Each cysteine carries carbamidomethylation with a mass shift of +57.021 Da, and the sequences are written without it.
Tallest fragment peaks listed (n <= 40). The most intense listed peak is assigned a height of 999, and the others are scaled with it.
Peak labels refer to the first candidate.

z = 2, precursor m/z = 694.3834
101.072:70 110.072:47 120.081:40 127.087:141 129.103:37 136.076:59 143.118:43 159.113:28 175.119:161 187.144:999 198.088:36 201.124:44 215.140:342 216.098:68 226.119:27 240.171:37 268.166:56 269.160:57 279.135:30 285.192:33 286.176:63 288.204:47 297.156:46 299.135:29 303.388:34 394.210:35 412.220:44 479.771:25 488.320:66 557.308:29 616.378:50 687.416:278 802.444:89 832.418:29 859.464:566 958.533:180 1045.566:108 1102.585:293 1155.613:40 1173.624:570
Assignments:
imm(Q): 101.072
y1: 175.119
a2: 187.144
internal QS-H2O: 198.088
internal SL: 201.124
b2: 215.140
internal QS: 216.098
b3-H2O: 268.166
b3: 286.176
y2: 288.204
b5-H2O: 412.220
y9++: 479.771
y4: 488.320
y5: 616.378
y6: 687.416
y7: 802.444
y8: 859.464
y9: 958.533
y10: 1045.566
y11: 1102.585
y12-H2O: 1155.613
y12: 1173.624
Assignment: TIAGSVGDAQSLIR (99%)
PTMs: none
Explained intensity: 84%
Protein match: Proteasome subunit beta (psmB, Q6LZD4)
Position in protein: 58-71
Measured neutral mass: 1386.752 Da
Order taken from the database: T1-I2, S11-L12

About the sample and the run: This one is from Methanococcus maripaludis. Sample conditions: strain: JJ (DSM 2067); genome: CP026606; material: cells; medium: McSe medium. The protease used was trypsin. The instrument in this experiment was Q Exactive; ions were fragmented by HCD.